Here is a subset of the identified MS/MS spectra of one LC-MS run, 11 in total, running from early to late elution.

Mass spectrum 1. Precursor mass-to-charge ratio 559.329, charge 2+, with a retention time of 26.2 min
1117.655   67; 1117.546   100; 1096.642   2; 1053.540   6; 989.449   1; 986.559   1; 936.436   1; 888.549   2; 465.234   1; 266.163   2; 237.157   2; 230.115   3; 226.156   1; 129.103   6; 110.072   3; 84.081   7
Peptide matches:
  TQIQHIHKL (prob. 0.90)
Fragment matches:
imm. K-NH3: 84.08
imm. H: 110.07
b2: 230.12
y7: 888.55
b8: 986.56
p: 1117.66

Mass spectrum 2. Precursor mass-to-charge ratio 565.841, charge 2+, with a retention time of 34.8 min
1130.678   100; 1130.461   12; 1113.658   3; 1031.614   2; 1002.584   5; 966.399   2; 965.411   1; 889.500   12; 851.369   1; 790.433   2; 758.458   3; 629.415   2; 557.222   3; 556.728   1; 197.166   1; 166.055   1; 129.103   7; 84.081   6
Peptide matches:
  KIMEKIRNV (prob. 0.90)
Fragment matches:
imm. K-NH3: 84.08
y5: 629.42
y6: 758.46
y7: 889.50
y8: 1002.58
p: 1130.68

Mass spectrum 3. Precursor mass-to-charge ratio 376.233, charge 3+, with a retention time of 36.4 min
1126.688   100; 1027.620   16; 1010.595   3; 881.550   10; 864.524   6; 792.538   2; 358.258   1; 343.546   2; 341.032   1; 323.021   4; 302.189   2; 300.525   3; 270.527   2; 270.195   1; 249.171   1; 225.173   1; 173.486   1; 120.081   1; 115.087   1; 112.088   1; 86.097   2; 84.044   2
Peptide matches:
  RLARLRDQV (prob. 0.90)
Fragment matches:
imm. Q-NH3: 84.04
imm. L/I: 86.10
imm. R-NH3: 112.09
b4++: 249.17
b2: 270.20
b7-NH3: 864.52
b7: 881.55

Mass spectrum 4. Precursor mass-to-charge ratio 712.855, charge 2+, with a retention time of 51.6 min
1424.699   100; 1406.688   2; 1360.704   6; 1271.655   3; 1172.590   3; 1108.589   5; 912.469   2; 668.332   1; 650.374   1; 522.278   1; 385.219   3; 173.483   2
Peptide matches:
  RLDHKFDLM[Oxidation]YA (prob. 0.90)
Fragment matches:
b3: 385.22
b4: 522.28
b5: 650.37
b10++: 668.33
b7: 912.47
b9-CH4SO: 1108.59
b9: 1172.59
b10-CH4SO: 1271.66
p: 1424.70

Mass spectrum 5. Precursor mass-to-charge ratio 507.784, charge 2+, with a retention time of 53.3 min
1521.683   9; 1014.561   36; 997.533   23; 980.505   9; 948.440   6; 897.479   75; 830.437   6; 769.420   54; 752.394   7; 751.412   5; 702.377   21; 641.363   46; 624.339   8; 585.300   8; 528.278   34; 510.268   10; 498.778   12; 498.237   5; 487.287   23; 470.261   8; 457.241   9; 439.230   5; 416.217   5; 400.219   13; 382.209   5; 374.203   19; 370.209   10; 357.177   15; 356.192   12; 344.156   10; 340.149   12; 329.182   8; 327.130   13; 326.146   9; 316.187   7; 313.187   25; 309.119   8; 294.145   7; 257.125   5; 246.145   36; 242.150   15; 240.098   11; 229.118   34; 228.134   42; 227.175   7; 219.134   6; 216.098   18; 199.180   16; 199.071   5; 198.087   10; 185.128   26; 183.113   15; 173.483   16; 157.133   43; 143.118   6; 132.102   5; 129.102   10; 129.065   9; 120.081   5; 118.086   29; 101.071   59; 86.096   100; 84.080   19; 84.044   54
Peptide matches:
  ALQSQLQQV (prob. 0.99)
Fragment matches:
imm. Q-NH3: 84.04
imm. L/I: 86.10
imm. Q: 101.07
y1: 118.09
a2: 157.13
b2: 185.13
int(QS-H2O): 198.09
int(QS): 216.10
y2-H2O: 228.13
y2-NH3: 229.12
int(LQ): 242.15
y2: 246.15
int(QQ): 257.13
b3: 313.19
int(QSQ-H2O): 326.15
int(LQS): 329.18
int(QSQ): 344.16
y3-H2O: 356.19
y3-NH3: 357.18
int(QLQ): 370.21
y3: 374.20
b4-H2O: 382.21
b4: 400.22
int(LQSQ): 457.24
y4-NH3: 470.26
y4: 487.29
p-H2O++: 498.78
b5-H2O: 510.27
b5: 528.28
b6-NH3: 624.34
b6: 641.36
y6: 702.38
b7-H2O: 751.41
b7-NH3: 752.39
b7: 769.42
y7: 830.44
b8: 897.48
p: 1014.56

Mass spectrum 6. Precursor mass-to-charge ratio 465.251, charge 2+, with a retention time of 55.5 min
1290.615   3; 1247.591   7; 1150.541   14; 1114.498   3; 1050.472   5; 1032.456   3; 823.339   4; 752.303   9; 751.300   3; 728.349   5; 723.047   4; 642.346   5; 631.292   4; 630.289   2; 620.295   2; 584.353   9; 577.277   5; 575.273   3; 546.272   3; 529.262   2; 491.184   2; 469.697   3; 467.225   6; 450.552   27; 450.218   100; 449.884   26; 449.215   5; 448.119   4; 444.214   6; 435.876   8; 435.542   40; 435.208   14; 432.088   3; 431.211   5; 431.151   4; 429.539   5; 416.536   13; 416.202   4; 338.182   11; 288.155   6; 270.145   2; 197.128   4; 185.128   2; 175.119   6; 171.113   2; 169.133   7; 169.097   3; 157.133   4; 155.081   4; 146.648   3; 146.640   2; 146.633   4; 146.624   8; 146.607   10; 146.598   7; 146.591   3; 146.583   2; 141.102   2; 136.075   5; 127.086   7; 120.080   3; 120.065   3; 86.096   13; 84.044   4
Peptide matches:
  ALDTQIPAT (prob. 0.90)
Fragment matches:
imm. Q-NH3: 84.04
imm. L/I: 86.10
y1: 120.07
a2: 157.13
b2: 185.13
y3-H2O: 270.15
y3: 288.16
b5: 529.26
b6: 642.35
y7-NH3: 728.35

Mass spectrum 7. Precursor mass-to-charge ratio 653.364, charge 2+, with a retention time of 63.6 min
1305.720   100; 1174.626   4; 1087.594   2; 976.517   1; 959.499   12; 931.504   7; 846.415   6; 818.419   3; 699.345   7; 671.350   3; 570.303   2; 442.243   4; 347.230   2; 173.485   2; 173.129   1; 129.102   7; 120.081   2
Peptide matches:
  RLGDQEFIKSL (prob. 0.99)
Fragment matches:
imm. F: 120.08
y3: 347.23
b4: 442.24
b5: 570.30
a6: 671.35
b6: 699.35
a7: 818.42
b7: 846.42
a8: 931.50
b8: 959.50
b9: 1087.59
b10: 1174.63
p: 1305.72

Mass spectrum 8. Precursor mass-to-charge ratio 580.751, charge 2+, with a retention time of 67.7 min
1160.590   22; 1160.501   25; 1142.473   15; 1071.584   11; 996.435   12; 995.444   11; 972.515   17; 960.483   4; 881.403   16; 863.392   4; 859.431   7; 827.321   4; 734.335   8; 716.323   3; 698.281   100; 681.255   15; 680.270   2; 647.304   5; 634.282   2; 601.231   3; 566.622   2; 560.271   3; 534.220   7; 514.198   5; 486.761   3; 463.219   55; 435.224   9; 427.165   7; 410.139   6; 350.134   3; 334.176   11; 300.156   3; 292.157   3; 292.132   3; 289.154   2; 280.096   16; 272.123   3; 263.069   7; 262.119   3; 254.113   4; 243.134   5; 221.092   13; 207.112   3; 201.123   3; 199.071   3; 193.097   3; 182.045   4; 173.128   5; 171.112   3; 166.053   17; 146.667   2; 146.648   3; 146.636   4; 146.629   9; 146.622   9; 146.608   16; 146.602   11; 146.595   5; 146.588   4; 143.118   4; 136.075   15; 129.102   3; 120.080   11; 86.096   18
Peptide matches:
  YGLEPSSFNM[Oxidation] (prob. 0.99)
Fragment matches:
imm. L/I: 86.10
imm. F: 120.08
imm. Y: 136.08
int(GL-CO): 143.12
y1: 166.05
int(GL): 171.11
a2: 193.10
b2: 221.09
int(LE): 243.13
int(PSS-H2O): 254.11
int(FN): 262.12
y2-NH3: 263.07
int(PSS): 272.12
y2: 280.10
int(GLE): 300.16
b3: 334.18
y3-NH3: 410.14
y3: 427.17
a4: 435.22
b4: 463.22
y4: 514.20
b5: 560.27
y5: 601.23
y6-CH4SO: 634.28
b6: 647.30
y6-H2O: 680.27
y6-NH3: 681.26
y6: 698.28
b7-H2O: 716.32
b7: 734.34
y7: 827.32
b8-H2O: 863.39
b8: 881.40
b9: 995.44

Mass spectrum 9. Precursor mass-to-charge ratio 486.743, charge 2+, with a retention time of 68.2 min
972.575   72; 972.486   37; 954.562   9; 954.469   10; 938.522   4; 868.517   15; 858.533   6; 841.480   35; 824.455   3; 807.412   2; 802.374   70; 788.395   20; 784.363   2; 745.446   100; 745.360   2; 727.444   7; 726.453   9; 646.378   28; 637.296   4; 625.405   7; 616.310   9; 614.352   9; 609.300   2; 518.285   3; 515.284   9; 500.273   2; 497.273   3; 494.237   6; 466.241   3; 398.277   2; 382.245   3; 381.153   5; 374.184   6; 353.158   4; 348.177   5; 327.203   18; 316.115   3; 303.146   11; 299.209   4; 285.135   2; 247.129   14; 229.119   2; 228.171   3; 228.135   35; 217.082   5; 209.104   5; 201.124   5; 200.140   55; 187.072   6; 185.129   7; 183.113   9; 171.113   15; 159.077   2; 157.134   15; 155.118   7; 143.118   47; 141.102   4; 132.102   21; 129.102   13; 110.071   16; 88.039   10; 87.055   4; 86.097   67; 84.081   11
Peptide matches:
  GIGEEIAHF (prob. 0.99)
Fragment matches:
imm. L/I: 86.10
imm. H: 110.07
a2: 143.12
b2: 171.11
a3: 200.14
b3: 228.14
y2-H2O: 285.14
y2: 303.15
int(GEE): 316.12
y3: 374.18
y5: 616.31
y6: 745.36
y7-H2O: 784.36
y7: 802.37
p: 972.49
Probable co-eluting peptide: NLVKGLTDL, 2+, precursor 486.79. Ions: y1 132.10, y2 247.13, b3 327.20, y3 348.18, y5 518.29, b6 625.41, y6 646.38, b7 726.45, y7 745.45, b8 841.48, y8 858.53

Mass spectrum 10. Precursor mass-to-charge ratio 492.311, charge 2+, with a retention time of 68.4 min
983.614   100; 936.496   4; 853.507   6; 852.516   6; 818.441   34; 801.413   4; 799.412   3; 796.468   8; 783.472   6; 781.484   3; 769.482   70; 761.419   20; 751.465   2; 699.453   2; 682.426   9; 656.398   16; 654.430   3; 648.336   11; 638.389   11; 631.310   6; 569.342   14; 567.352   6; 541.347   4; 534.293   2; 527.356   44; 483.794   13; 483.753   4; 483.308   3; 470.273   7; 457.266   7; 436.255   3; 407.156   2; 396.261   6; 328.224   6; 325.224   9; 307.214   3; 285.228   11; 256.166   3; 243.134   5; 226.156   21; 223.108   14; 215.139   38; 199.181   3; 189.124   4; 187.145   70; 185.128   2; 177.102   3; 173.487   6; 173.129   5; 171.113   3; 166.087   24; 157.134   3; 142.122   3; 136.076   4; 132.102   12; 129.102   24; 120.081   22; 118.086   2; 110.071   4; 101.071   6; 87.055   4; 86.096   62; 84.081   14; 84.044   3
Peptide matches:
  TLLEPKVAL (prob. 0.99)
Fragment matches:
imm. E-H2O: 84.04
imm. K-NH3: 84.08
imm. L/I: 86.10
y1: 132.10
int(VA): 171.11
y2-H2O: 185.13
a2: 187.15
b2: 215.14
int(PK): 226.16
int(LE): 243.13
int(PKV): 325.22
b3: 328.22
int(PKVA): 396.26
b4: 457.27
p-H2O++: 483.31
p-NH3++: 483.79
y5: 527.36
y6-H2O: 638.39
y6: 656.40
y7-H2O: 751.47
y7: 769.48
b7: 781.48
b8: 852.52
p: 983.61

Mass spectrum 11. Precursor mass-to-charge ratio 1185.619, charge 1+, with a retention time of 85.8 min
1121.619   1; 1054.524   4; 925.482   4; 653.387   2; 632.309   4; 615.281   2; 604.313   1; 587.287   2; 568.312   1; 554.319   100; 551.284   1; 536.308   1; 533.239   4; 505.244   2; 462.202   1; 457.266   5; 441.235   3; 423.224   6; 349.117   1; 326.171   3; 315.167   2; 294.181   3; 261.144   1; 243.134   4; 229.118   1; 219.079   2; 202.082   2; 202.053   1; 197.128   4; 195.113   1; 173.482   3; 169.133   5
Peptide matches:
  AM[Oxidation]SNLVPPVEL (prob. 0.99)
Fragment matches:
int(VP-CO): 169.13
int(PP): 195.11
int(VP): 197.13
int(SN): 202.08
b2: 219.08
int(VE): 229.12
y2-H2O: 243.13
y2: 261.14
int(VPP): 294.18
int(SNL): 315.17
int(PVE): 326.17
int(M[Oxidation]SN): 349.12
int(PPVE): 423.22
y4: 457.27
int(M[Oxidation]SNL): 462.20
a5: 505.24
b5: 533.24
y5-H2O: 536.31
y5: 554.32
b6-CH4SO: 568.31
a6: 604.31
b6-NH3: 615.28
b6: 632.31
y6: 653.39
b9: 925.48
b10: 1054.52
p-CH4SO: 1121.62

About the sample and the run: The sample was obtained from Homo sapiens. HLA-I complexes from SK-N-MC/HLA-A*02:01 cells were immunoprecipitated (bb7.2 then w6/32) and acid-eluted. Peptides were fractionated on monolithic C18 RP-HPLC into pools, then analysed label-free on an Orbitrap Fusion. Enzyme field: none; sample not digested. Spectra from Orbitrap Fusion.